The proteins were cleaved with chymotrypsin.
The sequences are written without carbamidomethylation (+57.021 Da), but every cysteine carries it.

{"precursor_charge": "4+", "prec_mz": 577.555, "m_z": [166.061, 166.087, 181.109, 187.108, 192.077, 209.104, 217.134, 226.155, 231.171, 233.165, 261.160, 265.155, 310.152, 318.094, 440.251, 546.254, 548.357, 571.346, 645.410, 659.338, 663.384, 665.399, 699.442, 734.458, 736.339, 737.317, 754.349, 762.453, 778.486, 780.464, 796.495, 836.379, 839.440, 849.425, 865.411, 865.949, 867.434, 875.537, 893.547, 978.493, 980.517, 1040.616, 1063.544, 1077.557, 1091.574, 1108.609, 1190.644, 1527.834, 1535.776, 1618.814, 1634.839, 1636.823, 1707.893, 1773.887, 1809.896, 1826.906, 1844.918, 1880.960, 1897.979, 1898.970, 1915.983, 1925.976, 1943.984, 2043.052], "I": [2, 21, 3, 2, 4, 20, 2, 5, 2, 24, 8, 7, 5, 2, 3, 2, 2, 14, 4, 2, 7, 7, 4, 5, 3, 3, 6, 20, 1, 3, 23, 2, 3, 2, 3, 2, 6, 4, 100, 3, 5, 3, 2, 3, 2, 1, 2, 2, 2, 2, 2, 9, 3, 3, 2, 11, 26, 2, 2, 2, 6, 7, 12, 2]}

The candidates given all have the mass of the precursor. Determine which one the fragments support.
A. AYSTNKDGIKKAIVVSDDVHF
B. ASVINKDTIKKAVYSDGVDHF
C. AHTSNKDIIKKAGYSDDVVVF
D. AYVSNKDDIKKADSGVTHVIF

C. Matched b and y ions: 2 for A, 1 for B, 12 for C and 2 for D.

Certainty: secure
Annotated peaks:
y1 166.087
y2 265.155
b2 209.104
b3 310.152
b7 754.349
b8 867.434
b9 980.517
b10 1108.609
b14 1527.834
b17 1844.918
b18 1943.984
b19 2043.052
b7-H2O 736.339
b7-NH3 737.317
b8-H2O 849.425
b17-H2O 1826.906
b18-H2O 1925.976
a2 181.109
a8 839.440
a18 1915.983
SDD internal 318.094